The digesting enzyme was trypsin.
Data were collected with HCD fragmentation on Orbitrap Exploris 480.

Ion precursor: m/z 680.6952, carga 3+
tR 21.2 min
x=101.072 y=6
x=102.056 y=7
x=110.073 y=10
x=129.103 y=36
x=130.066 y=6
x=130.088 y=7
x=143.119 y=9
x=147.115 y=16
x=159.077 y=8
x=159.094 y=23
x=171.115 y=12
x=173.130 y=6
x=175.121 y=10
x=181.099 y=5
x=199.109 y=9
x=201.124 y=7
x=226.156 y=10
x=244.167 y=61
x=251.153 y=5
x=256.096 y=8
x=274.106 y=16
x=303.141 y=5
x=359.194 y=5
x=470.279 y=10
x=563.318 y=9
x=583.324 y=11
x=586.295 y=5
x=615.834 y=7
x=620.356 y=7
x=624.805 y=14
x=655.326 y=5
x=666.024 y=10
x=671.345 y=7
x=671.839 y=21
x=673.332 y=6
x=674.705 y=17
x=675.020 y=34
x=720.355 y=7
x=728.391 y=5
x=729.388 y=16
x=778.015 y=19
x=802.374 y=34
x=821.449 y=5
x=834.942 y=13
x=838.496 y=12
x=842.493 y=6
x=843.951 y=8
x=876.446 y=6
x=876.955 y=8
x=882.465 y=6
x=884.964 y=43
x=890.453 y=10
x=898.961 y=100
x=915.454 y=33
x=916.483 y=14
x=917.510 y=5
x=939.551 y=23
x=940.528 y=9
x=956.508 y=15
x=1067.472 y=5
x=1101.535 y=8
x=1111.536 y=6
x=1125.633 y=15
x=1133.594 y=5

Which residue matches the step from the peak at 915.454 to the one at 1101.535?
A difference of 186.081 is observed; it matches tryptophan (W), residue mass 186.079.

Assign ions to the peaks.
y1 +K = 147.115 | y2 +P = 244.167 | y6 = 583.324 | y8 +VR = 838.496 | y9 +T = 939.551 | y9^2 = 470.279 | y10 +W = 1125.633 | y10^2 = 563.318 | b6 = 586.295 | b7 +S = 673.332 | b8 +E = 802.374 | b9 +L = 915.454 | b10 +W = 1101.535 | b13^2 +TVR = 729.388 | b16^2 +PGG = 834.942 | b17^2 +Q = 898.961 | y1-H2O = 129.103 | y1-NH3 = 130.088 | y2-H2O = 226.156 | b7-H2O = 655.326 | b17-NH3^2 = 890.453 | parent-H2O^3 = 674.705 | parent-NH3^3 = 675.020 | int AS = 159.077 | int TV-CO = 173.130 | int TV = 201.124 | immonium Q = 101.072 | immonium E = 102.056 | immonium W = 159.094

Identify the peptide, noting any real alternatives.
RTEAGASELWTVRPGGQPK, very strong, 99%

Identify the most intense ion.
The ion b17^2 accounts for m/z 898.961: the first 17 residues (RTEAGASELWTVRPGGQ), charge 2+.

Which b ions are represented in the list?
b6, b7, b8, b9, b10, b13, b16 and b17.

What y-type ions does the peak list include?
y1, y2, y6, y8, y9 and y10.

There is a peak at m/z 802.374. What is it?
The peak at m/z 802.374 is b8: the first 8 residues (RTEAGASE), charge 1+.